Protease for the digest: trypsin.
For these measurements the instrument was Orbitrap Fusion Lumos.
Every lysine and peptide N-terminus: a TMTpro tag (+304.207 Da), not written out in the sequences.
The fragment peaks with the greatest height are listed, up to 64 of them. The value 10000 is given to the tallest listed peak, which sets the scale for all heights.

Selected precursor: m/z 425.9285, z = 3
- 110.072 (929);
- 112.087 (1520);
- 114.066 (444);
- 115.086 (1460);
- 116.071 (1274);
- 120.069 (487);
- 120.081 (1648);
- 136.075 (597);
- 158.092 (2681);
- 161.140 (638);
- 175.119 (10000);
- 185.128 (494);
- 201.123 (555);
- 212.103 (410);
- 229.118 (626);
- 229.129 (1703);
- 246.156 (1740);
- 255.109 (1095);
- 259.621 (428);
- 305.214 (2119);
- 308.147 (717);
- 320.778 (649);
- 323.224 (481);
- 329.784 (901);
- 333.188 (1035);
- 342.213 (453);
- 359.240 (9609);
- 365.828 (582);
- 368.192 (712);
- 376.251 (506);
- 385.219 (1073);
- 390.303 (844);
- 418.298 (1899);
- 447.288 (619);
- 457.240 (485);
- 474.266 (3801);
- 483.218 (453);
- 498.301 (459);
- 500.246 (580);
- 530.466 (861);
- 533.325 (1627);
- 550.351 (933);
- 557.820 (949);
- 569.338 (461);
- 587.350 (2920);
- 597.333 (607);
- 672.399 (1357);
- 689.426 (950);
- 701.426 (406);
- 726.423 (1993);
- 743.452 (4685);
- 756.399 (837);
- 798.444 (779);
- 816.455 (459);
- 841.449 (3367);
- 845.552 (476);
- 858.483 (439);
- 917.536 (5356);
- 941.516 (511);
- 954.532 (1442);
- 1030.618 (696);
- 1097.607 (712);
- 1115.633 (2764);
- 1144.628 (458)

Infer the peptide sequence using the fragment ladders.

The precursor sits at m/z 425.9285 with charge 3+, so the neutral mass is 1274.764 Da.

The y series goes from the C-terminus, and its starting value is water plus a proton (19.018):
y1 175.119: +156.101 = R
y2 246.156: +71.037 = A
y3 359.240: +113.084 = L/I
y4 474.266: +115.026 = D
y5 587.350: +113.084 = L/I
y6 743.452: +156.102 = R
y7 858.483: +115.031 = D
The gap from the last y ion to the whole peptide (MH+) is 417.29, which corresponds to L/I with the terminal +304.21

b fragments, read from the N-terminus, starting with one proton (1.007):
b1 418.298: +417.291 = L/I with the terminal +304.21
b2 533.325: +115.027 = D
b3 689.426: +156.101 = R
b5 917.536: +228.110 = tentatively D + L/I, or E + V, or M + P, order unknown
b6 1030.618: +113.082 = L/I
Taking water and the last b ion from MH+ leaves 227.14 = tentatively A + R, or L/I + N, or Q + V, order unknown

Assigned peptide LDRLDLAR, theoretical mass 1274.763 Da. The steps do not tell L from I, so the letters chosen there are not shown by the ladders.

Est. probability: 99%
Labelled peaks:
y1 175.119
y2 246.156
y3 359.240
y4 474.266
y5 587.350
y6 743.452
y7 858.483
b1 418.298
b2 533.325
b3 689.426
b5 917.536
b6 1030.618
y1-NH3 158.092
y2-NH3 229.129
y3-NH3 342.213
y4-NH3 457.240
y5-H2O 569.338
y6-NH3 726.423
y7-NH3 841.449
b3-NH3 672.399
a1 390.303
internal LA 185.128
internal LD-CO 201.123
internal LD 229.118
internal DRL 385.219
internal RLDL 498.301
internal DRLD 500.246
imm(R-NH3) 112.087
cleaved tag 305.214